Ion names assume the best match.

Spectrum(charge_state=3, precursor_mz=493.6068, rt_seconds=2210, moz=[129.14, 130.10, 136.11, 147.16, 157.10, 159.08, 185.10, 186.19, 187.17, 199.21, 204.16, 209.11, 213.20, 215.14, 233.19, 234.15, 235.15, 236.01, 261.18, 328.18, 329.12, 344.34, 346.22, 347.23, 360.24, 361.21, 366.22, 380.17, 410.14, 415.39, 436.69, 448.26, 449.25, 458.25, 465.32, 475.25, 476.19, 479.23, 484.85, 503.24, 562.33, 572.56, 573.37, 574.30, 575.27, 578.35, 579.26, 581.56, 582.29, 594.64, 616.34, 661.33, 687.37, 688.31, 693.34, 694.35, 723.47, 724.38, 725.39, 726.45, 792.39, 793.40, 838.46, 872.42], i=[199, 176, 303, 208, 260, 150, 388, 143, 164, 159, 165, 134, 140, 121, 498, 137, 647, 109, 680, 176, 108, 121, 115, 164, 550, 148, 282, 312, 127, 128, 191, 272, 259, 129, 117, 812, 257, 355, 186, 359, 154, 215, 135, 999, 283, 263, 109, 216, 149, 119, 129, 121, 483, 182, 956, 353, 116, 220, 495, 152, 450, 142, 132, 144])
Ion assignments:
147.16: y1
204.16: y2
261.18: y3
360.24: y4
475.25: y5
574.30: y6
687.37: y7
344.34: y7^2+
235.15: b2
366.22: b3
479.23: b4
578.35: b5
693.34: b6
347.23: b6^2+
792.39: b7
503.24: b9^2+
129.14: y1-H2O
458.25: y5-NH3
361.21: y4 M+1
476.19: y5 M+1
575.27: y6 M+1
579.26: b5 M+1
688.31: y7 M+1
694.35: b6 M+1
793.40: b7 M+1
Sequence: PHMLVDVLVDVGGK
Confidence in the match: high
Competing matches: none
Mods: none; Molecular formula: C66H111N17O19S; Calculated mass: 1477.7963 Da; Error: +1.5 ppm; Matched intensity: 56%; Bond coverage: 12 of 13; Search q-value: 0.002; Source protein: Interferon gamma receptor 1 (Ifngr1, P15261); Residues: 448-461; Protein's organism: Mus musculus; Precursor neutral mass: 1477.799 Da; Order not fixed by the main ion series: P1-H2

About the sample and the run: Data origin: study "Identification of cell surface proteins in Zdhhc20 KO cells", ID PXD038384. Species of origin: Mus musculus. Recorded for this sample: material: pancreatic cancer cells; genotype: wild type (parental); extract: cell surface biotinylation enrichment. Proteolytic enzyme: trypsin. Setup: Orbitrap Fusion Lumos, HCD. Fragment tolerance: 0.5 m/z.